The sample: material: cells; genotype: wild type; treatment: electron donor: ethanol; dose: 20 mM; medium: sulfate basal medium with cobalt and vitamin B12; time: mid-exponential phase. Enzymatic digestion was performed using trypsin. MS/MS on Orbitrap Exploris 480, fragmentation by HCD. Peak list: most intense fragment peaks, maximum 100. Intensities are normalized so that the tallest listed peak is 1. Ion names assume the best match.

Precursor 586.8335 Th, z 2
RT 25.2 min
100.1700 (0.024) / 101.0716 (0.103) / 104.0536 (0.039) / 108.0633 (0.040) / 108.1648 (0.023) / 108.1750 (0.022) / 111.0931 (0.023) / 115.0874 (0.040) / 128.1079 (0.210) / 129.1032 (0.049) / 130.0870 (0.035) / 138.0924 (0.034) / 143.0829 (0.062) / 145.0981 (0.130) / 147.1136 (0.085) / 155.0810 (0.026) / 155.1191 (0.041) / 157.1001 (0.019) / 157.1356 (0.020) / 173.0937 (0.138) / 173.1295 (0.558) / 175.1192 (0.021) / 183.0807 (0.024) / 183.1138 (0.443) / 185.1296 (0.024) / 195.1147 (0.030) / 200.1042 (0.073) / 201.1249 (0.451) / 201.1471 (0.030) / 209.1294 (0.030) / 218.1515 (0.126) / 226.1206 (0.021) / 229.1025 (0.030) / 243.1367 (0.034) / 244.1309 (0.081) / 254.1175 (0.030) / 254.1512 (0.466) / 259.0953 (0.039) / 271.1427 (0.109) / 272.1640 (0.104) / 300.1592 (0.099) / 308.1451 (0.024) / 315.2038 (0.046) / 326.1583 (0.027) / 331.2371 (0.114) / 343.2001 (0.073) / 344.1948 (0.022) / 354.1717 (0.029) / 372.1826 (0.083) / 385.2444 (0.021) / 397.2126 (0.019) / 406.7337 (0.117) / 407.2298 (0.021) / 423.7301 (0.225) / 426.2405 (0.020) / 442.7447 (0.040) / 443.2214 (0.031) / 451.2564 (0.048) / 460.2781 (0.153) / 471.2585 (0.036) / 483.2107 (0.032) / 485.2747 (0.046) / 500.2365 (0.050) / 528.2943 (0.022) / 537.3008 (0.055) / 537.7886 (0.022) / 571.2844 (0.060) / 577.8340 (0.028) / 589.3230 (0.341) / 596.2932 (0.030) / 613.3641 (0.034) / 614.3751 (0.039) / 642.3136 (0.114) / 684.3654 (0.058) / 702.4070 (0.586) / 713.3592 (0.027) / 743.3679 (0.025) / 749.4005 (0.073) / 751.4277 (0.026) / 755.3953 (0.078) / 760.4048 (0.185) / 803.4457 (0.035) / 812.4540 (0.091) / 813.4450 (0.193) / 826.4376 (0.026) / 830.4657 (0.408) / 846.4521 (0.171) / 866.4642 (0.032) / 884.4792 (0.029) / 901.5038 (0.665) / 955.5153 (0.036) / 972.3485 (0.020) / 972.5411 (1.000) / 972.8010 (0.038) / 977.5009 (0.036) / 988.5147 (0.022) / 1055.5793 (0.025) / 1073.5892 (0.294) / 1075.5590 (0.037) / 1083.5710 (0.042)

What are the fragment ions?
972.5411: y9
901.5038: y8
702.4070: y6
173.1295: a2
254.1512: b3-H2O
201.1249: b2
183.1138: b2-H2O
830.4657: y7
589.3230: y5
1073.5892: y10
813.4450: y7-NH3
460.2781: y4
173.0937: TA internal
145.0981: TA-CO internal
218.1515: y2
406.7337: y7-H2O^2
331.2371: y3
271.1427: AAQ internal
272.1640: b3
101.0716: imm Q
812.4540: y7-H2O
147.1136: y1
244.1309: TAA internal
200.1042: AQ internal
343.2001: b4
143.0829: AA internal
537.3008: y10^2
500.2365: QIEE internal
129.1032: y1-H2O
451.2564: y8^2
315.2038: a4
442.7447: y8-NH3^2
115.0874: AA-CO internal
259.0953: EE internal
955.5153: b9
471.2585: b5
130.0870: y1-NH3
243.1367: IE internal
884.4792: y8-NH3
155.0810: TA-H2O internal
1055.5793: y10-H2O
185.1296: IA internal
528.2943: y10-H2O^2
226.1206: TAA-H2O internal
157.1356: IA-CO internal

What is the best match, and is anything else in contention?
VTAAQIEEIAK
Est. probability: 99%